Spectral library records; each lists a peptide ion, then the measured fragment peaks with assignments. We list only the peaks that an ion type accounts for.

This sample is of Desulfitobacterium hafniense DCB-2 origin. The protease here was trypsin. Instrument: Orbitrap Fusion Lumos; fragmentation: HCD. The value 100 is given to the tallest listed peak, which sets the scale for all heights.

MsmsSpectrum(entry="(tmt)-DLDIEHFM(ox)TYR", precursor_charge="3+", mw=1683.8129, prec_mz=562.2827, MZ=np.array([102.06, 110.07, 120.08, 136.08, 158.09, 175.12, 201.12, 229.12, 230.17, 237.13, 249.10, 257.14, 265.12, 267.11, 285.14, 317.20, 321.16, 338.19, 345.20, 380.20, 403.70, 422.21, 430.29, 435.70, 439.23, 458.29, 467.75, 476.75, 522.27, 540.95, 541.28, 550.29, 550.79, 568.26, 573.31, 586.27, 658.40, 669.34, 686.40, 733.34, 787.45, 806.40, 815.44, 870.40, 935.44, 952.50, 999.44]), rel_int=np.array([6, 57, 6, 7, 4, 13, 2, 2, 13, 2, 5, 8, 2, 5, 5, 5, 5, 8, 9, 2, 7, 4, 7, 4, 8, 9, 1, 12, 29, 3, 9, 2, 2, 1, 100, 5, 5, 47, 26, 9, 11, 17, 59, 3, 6, 2, 1]), ion=["immonium E", "immonium H", "immonium F", "immonium Y", "y1-NH3", "y1", "internal-LD-CO", "internal-LD", "whole tag", "internal-TY-CO", "internal-EH-H2O", "internal-HF-CO", "internal-TY", "internal-EH", "internal-HF", "a1", "y2-NH3", "y2", "b1", "internal-IEH", "y6-CH4SO²⁺", "y3-NH3", "a2", "y6²⁺", "y3", "b2", "b6-H2O²⁺", "b6²⁺", "y4-CH4SO", "parent-CH4SO³⁺", "b7-H2O²⁺", "b7²⁺", "b7²⁺ M+1", "y4-H2O", "b3", "y4", "a4", "y5-CH4SO", "b4", "y5", "a5", "y6-CH4SO", "b5", "y6", "y7-CH4SO", "b6", "y7"])
Estimated confidence: 0.99

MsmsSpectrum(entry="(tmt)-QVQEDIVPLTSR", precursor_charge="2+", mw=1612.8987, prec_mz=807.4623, MZ=np.array([112.09, 158.09, 161.09, 175.12, 183.15, 189.09, 197.13, 211.15, 228.14, 230.17, 245.08, 245.13, 258.11, 262.15, 294.18, 310.21, 312.19, 330.24, 346.17, 355.13, 358.23, 363.20, 373.14, 399.23, 429.31, 457.30, 472.21, 486.22, 555.33, 556.31, 557.37, 573.34, 585.36, 672.41, 714.40, 767.48, 785.49, 812.41, 829.43, 900.52, 914.52, 942.52, 1013.59, 1029.56, 1030.57, 1041.59, 1157.62, 1256.69]), rel_int=np.array([4, 16, 4, 41, 31, 7, 4, 25, 16, 97, 6, 8, 4, 16, 6, 4, 19, 41, 16, 6, 89, 7, 13, 3, 13, 32, 10, 9, 5, 18, 5, 31, 17, 11, 8, 3, 42, 5, 100, 13, 5, 23, 6, 7, 8, 15, 6, 11]), ion=["immonium R-NH3", "y1-NH3", "internal-TS-CO", "y1", "internal-PL-CO", "internal-TS", "internal-VP", "internal-PL", "internal-VQ", "whole tag", "internal-ED", "y2-NH3", "internal-QE", "y2", "internal-PLT-H2O", "internal-IVP", "internal-PLT", "a1", "y3-NH3", "internal-QED-H2O", "b1", "y3", "internal-QED", "internal-PLTS", "a2", "b2", "internal-VQED", "internal-QEDI", "y5-H2O", "y5-NH3", "a3", "y5", "b3", "y6", "b4", "y7-H2O", "y7", "b5-NH3", "b5", "y8", "a6", "b6", "a7", "y9", "y9 M+1", "b7", "y10", "y11"])
Estimated confidence: 0.99

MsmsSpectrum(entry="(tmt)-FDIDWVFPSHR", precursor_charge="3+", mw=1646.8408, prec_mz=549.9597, MZ=np.array([110.07, 120.08, 158.09, 159.09, 175.12, 185.09, 225.10, 230.17, 248.64, 295.15, 304.14, 312.18, 322.15, 349.25, 377.24, 381.20, 382.19, 399.21, 469.22, 478.26, 479.24, 492.27, 496.27, 577.36, 605.35, 625.33, 626.31, 643.34, 702.37, 720.38, 742.41, 878.47, 888.46, 906.46, 928.49, 1005.53, 1006.53]), rel_int=np.array([9, 32, 3, 39, 20, 1, 2, 9, 9, 5, 2, 6, 2, 2, 4, 1, 3, 10, 2, 2, 6, 26, 48, 1, 9, 1, 3, 33, 1, 100, 9, 11, 1, 23, 1, 3, 4]), ion=["immonium H", "immonium F", "y1-NH3", "immonium W", "y1", "internal-PS", "internal-SH", "whole tag", "y4²⁺", "y2-NH3", "internal-PSH-H2O", "y2", "internal-PSH", "a1", "b1", "y3-H2O", "y3-NH3", "y3", "internal-FPSH", "y4-H2O", "y4-NH3", "b2", "y4", "a3", "b3", "y5-H2O", "y5-NH3", "y5", "b4-H2O", "b4", "y6", "a5", "b5-H2O", "b5", "y7", "b6", "b6 M+1"])
Estimated confidence: 0.99

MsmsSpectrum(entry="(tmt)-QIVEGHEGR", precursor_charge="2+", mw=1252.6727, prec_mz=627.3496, MZ=np.array([102.06, 110.07, 112.09, 158.09, 167.09, 175.12, 195.09, 215.12, 230.17, 232.14, 267.11, 324.13, 330.24, 358.23, 423.20, 447.26, 471.32, 481.22, 538.24, 555.27, 570.39, 618.83, 684.31, 699.43, 756.45, 783.38, 865.52, 893.51, 896.47]), rel_int=np.array([6, 58, 8, 29, 13, 28, 12, 10, 91, 98, 8, 27, 45, 100, 10, 14, 56, 12, 12, 69, 38, 20, 17, 50, 63, 37, 13, 18, 47]), ion=["immonium E", "immonium H", "immonium R-NH3", "y1-NH3", "internal-GH-CO", "y1", "internal-GH", "y2-NH3", "whole tag", "y2", "internal-HE", "internal-EGH", "a1", "b1", "internal-VEGH", "b6²⁺", "b2", "y4-NH3", "y5-NH3", "y5", "b3", "parent-NH3²⁺", "y6", "b4", "b5", "y7", "a6", "b6", "y8"])
Estimated confidence: 0.99